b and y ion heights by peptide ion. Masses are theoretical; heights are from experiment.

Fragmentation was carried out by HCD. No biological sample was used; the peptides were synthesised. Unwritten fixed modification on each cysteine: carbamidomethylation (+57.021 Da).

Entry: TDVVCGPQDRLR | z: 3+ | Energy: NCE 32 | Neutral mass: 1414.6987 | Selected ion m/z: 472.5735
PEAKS
175.119:11 (y1)
217.082:41 (b2)
222.656:4 (y3²⁺)
288.203:4 (y2)
316.150:14 (b3)
392.725:6 (y6²⁺)
421.236:28 (y7²⁺)
444.304:13 (y3)
501.251:79 (y8²⁺)
550.785:100 (y9²⁺)
600.319:96 (y10²⁺)
657.833:38 (y11²⁺)
841.464:2 (y7)
1001.495:2 (y8)
END

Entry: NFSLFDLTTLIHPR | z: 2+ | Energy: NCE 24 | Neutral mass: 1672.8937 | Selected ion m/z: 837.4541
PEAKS
175.119:9 (y1)
262.119:64 (b2)
272.172:91 (y2)
349.151:32 (b3)
409.231:100 (y3)
462.235:14 (b4)
522.315:41 (y4)
609.303:9 (b5)
635.399:23 (y5)
663.382:23 (y11²⁺)
706.898:55 (y12²⁺)
724.330:27 (b6)
736.446:45 (y6)
780.433:9 (y13²⁺)
938.462:9 (b8)
950.578:45 (y8)
1065.605:64 (y9)
1152.594:9 (b10)
1212.674:91 (y10)
1265.678:9 (b11)
1325.758:23 (y11)
1402.737:36 (b12)
1412.790:27 (y12)
END

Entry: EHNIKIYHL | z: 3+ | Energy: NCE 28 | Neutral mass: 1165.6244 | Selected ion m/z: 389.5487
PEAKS
132.102:89 (y1)
267.109:65 (b2)
269.161:100 (y2)
337.205:15 (y5²⁺)
368.211:15 (b6²⁺)
381.152:61 (b3)
432.224:71 (y3)
450.769:18 (y7²⁺)
494.236:15 (b4)
518.272:24 (b8²⁺)
519.298:40 (y8²⁺)
545.308:65 (y4)
673.403:27 (y5)
END

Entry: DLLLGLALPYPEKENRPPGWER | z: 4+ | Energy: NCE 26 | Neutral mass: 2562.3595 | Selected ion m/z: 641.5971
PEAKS
175.119:1 (y1)
229.118:29 (b2)
342.202:32 (b3)
455.286:6 (b4)
498.920:3 (y12³⁺)
506.260:2 (y8²⁺)
512.308:5 (b5)
585.625:24 (y14³⁺)
623.320:19 (y15³⁺)
625.392:2 (b6)
634.828:1 (y10²⁺)
646.999:24 (y16³⁺)
684.694:15 (y17³⁺)
696.429:2 (b7)
703.701:100 (y18³⁺)
741.395:62 (y19³⁺)
747.876:9 (y12²⁺)
779.090:20 (y20³⁺)
829.408:2 (y13²⁺)
877.934:80 (y14²⁺)
934.476:8 (y15²⁺)
969.995:8 (y16²⁺)
1055.047:2 (y18²⁺)
END

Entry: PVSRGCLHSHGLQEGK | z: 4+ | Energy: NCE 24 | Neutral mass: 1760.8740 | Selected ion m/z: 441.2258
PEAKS
147.113:3 (y1)
197.128:9 (b2)
204.134:34 (y2)
377.854:10 (b10³⁺)
384.704:12 (y7²⁺)
396.861:10 (b11³⁺)
428.220:14 (y8²⁺)
434.556:6 (b12³⁺)
441.547:27 (y12³⁺)
454.232:12 (b8²⁺)
461.235:5 (y4)
477.242:24 (b13³⁺)
497.748:10 (b9²⁺)
520.256:31 (b14³⁺)
522.592:100 (y14³⁺)
539.263:38 (b15³⁺)
555.614:97 (y15³⁺)
566.277:3 (b10²⁺)
574.320:3 (y5)
594.788:10 (b11²⁺)
631.341:30 (y6)
651.330:16 (b12²⁺)
715.359:10 (b13²⁺)
768.400:2 (y7)
770.398:3 (b7)
855.432:3 (y8)
END

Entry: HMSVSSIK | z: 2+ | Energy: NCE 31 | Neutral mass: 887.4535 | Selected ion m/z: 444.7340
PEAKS
147.113:87 (y1)
260.197:20 (y2)
269.107:100 (b2)
347.229:16 (y3)
356.139:15 (b3)
434.261:24 (y4)
455.207:18 (b4)
533.329:8 (y5)
542.239:13 (b5)
620.361:94 (y6)
629.271:37 (b6)
742.355:7 (b7)
751.402:90 (y7)
END

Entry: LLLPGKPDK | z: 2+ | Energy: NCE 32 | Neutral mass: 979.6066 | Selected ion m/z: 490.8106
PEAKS
147.113:4 (y1)
227.175:88 (b2)
262.140:1 (y2)
321.184:29 (y6²⁺)
340.259:4 (b3)
359.193:27 (y3)
377.727:14 (y7²⁺)
487.287:3 (y4)
544.309:7 (y5)
641.362:100 (y6)
754.446:26 (y7)
867.530:3 (y8)
END

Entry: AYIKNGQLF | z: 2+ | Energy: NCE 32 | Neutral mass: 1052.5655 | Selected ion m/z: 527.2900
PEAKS
166.086:100 (y1)
235.108:32 (b2)
279.170:21 (y2)
348.192:3 (b3)
444.751:8 (b8²⁺)
647.351:5 (b6)
706.388:27 (y6)
775.410:40 (b7)
819.472:27 (y7)
END

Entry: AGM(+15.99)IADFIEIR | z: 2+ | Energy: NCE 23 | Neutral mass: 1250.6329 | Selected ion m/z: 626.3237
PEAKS
175.119:17 (y1)
276.101:100 (b3)
288.203:20 (y2)
389.185:42 (b4)
417.246:34 (y3)
432.235:12 (y7²⁺)
460.222:39 (b5)
530.330:20 (y4)
562.294:44 (y9²⁺)
575.249:11 (b6)
590.805:12 (y10²⁺)
677.398:18 (y5)
722.318:7 (b7)
792.425:47 (y6)
835.402:7 (b8)
863.462:67 (y7)
964.444:3 (b9)
976.546:30 (y8)
1077.529:3 (b10)
END

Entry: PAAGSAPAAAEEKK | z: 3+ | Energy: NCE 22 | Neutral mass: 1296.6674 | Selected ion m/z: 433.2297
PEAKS
169.097:25 (b2)
240.134:9 (b3)
275.208:15 (y2)
338.187:19 (y6²⁺)
422.232:56 (y8²⁺)
455.225:27 (b6)
529.777:25 (y11²⁺)
533.293:15 (y4)
565.296:100 (y12²⁺)
600.815:23 (y13²⁺)
604.330:22 (y5)
623.315:17 (b8)
675.367:31 (y6)
694.352:9 (b9)
746.404:15 (y7)
843.457:10 (y8)
END

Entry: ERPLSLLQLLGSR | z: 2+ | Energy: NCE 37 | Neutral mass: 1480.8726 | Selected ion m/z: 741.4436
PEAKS
175.119:25 (y1)
262.151:3 (y2)
286.151:50 (b2)
319.172:9 (y3)
405.248:3 (b7²⁺)
432.257:9 (y4)
469.277:6 (b8²⁺)
545.341:6 (y5)
598.872:6 (y11²⁺)
673.399:9 (y6)
676.922:56 (y12²⁺)
696.404:9 (b6)
786.483:19 (y7)
809.488:9 (b7)
899.567:12 (y8)
937.547:19 (b8)
986.599:31 (y9)
1050.631:12 (b9)
1099.683:9 (y10)
1163.715:6 (b10)
1196.736:100 (y11)
1220.736:3 (b11)
1307.768:3 (b12)
END

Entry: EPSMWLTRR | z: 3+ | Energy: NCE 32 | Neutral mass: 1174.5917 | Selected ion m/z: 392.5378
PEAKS
175.119:23 (y1)
216.638:4 (y3²⁺)
273.180:18 (y4²⁺)
331.220:1 (y2)
366.219:58 (y5²⁺)
431.739:28 (y6²⁺)
475.255:100 (y7²⁺)
523.782:5 (y8²⁺)
545.352:5 (y4)
731.431:3 (y5)
END

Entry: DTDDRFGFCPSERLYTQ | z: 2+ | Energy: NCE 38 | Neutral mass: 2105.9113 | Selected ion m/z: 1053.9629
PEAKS
147.076:64 (y1)
217.082:25 (b2)
248.124:47 (y2)
332.109:11 (b3)
603.237:35 (b5)
680.373:31 (y5)
792.331:24 (b13²⁺)
830.899:94 (y13²⁺)
888.412:100 (y14²⁺)
896.447:12 (y7)
954.395:22 (b8)
980.928:17 (b16²⁺)
993.500:55 (y8)
996.449:51 (y16²⁺)
1114.426:32 (b9)
1153.531:29 (y9)
1357.620:30 (y11)
1504.689:16 (y12)
END

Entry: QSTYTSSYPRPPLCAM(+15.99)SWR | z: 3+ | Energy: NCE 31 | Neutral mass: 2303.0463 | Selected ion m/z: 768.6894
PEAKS
175.119:23 (y1)
216.098:37 (b2)
317.146:11 (b3)
361.198:5 (y2)
448.230:7 (y3)
567.265:11 (y9²⁺)
645.316:4 (y10²⁺)
693.842:58 (y11²⁺)
775.374:31 (y12²⁺)
818.890:51 (y13²⁺)
819.883:12 (b14²⁺)
862.406:100 (y14²⁺)
912.930:90 (y15²⁺)
994.461:31 (y16²⁺)
1036.470:5 (y8)
1044.985:36 (y17²⁺)
1088.501:14 (y18²⁺)
1133.523:12 (y9)
END